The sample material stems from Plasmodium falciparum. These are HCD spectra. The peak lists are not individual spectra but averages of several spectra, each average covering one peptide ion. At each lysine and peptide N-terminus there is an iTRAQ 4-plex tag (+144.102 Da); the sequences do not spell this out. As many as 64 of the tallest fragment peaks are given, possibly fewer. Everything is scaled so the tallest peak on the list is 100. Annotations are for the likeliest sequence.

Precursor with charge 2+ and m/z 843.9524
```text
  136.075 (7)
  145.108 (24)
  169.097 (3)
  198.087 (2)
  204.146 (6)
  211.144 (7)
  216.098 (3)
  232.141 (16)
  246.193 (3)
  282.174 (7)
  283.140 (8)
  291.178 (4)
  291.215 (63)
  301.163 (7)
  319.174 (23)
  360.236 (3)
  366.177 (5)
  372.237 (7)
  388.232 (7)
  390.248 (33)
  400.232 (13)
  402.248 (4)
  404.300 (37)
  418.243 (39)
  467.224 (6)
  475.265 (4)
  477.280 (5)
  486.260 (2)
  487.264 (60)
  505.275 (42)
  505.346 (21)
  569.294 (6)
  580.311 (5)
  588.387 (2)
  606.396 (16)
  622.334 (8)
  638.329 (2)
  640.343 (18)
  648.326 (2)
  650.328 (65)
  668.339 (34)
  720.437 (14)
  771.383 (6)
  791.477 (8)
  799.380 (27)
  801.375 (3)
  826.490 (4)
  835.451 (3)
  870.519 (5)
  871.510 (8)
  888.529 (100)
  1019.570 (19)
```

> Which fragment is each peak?
291.22,y1
404.30,y2
505.35,y3
606.40,y4
720.44,y5
791.48,y6
888.53,y7
1019.57,y8
232.14,b1
319.17,b2
418.24,b3
505.28,b4
668.34,b5
799.38,b6
588.39,y4-H2O
870.52,y7-H2O
871.51,y7-NH3
301.16,b2-H2O
400.23,b3-H2O
487.26,b4-H2O
650.33,b5-H2O
204.15,a1
291.18,a2
390.25,a3
477.28,a4
640.34,a5
771.38,a6
169.10,int(PA)
198.09,int(NT-H2O)
216.10,int(NT)
283.14,int(PAN)
136.08,Imm-Y
145.11,cleaved tag

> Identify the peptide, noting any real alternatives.
1. SSVSYMPANTTLK | 99%

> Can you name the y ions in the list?
y1, y2, y3, y4, y5, y6, y7 and y8.

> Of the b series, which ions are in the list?
b1, b2, b3, b4, b5 and b6.

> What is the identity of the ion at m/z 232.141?
m/z 232.141 is b1: the first residue (S), charge 1+.